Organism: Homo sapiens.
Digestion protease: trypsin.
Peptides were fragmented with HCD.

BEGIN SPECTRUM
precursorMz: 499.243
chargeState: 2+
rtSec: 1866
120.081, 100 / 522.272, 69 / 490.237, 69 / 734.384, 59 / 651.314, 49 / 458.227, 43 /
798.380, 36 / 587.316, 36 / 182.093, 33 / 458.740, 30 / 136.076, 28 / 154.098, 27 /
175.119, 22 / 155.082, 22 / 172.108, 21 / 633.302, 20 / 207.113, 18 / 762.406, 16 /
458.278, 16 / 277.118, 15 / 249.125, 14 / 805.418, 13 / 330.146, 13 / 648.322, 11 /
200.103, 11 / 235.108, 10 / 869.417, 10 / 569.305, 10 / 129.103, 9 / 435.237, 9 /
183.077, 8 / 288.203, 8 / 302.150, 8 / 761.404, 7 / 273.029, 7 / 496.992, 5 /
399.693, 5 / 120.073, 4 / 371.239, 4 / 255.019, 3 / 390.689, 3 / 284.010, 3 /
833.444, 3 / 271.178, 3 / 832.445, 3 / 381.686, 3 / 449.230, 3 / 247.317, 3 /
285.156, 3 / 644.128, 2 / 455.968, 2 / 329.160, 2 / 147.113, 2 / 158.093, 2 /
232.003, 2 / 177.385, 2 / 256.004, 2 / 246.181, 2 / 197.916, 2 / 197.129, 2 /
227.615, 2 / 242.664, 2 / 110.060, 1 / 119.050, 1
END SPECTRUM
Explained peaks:
ion	m/z
imm(F)	120.08
y4	522.27
p-H2O++	490.24
y6-CH4SO	734.38
y5	651.31
y6	798.38
y5-CH4SO	587.32
b2-H2O	182.09
y1	175.12
a2	172.11
y5-H2O	633.30
int. FE	277.12
int. FE-CO	249.13
y7-CH4SO	805.42
b3-NH3	330.15
b2	200.10
y7	869.42
y3	435.24
b2-NH3	183.08
y2	288.20
y6++	399.69
y3-CH4SO	371.24
y6-H2O++	390.69
y2-NH3	271.18
b3-H2O	329.16
y1-NH3	158.09
Interpretation: QAFESM[Oxidation]LR (very high)
Modifications: oxidation on M6; Chemical formula: C42H68N12O14S; Species: Homo sapiens; Neutral mass: 996.471 Da